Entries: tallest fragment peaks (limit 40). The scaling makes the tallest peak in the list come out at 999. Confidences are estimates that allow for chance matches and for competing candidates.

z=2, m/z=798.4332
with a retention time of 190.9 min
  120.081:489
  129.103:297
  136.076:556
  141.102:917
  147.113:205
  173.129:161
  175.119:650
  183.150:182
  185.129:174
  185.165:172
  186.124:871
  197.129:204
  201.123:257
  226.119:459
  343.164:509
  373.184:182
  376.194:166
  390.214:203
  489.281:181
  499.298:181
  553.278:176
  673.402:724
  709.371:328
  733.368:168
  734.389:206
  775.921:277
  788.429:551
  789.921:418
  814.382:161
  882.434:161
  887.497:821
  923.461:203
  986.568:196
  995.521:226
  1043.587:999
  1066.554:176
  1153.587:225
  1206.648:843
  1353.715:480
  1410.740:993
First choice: [Carbamidomethyl]-KGFYGVVDALINSR (55%); or K[Carbamidomethyl]GFYGVVDALINSR (20%)
Observed mass: 1594.852 Da
Assigned peaks (first sequence):
175.119 → y1
376.194 → y3
489.281 → y4
673.402 → y6
788.429 → y7
887.497 → y8
986.568 → y9
1043.587 → y10
1206.648 → y11
1353.715 → y12
1410.740 → y13
186.124 → b1
390.214 → b3
553.278 → b4
709.371 → b6
923.461 → b8
226.119 → b2-NH3
373.184 → b3-NH3
789.921 → precursor-NH3++
185.129 → internal AL
120.081 → imm(F)
136.076 → imm(Y)

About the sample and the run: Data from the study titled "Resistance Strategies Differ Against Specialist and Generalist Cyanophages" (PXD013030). Conditions of this sample: organism: Synechococcus; treatment: cyanophage infection. Proteins were subjected to digestion with trypsin. Acquisition details: instrument Q Exactive, fragmentation HCD.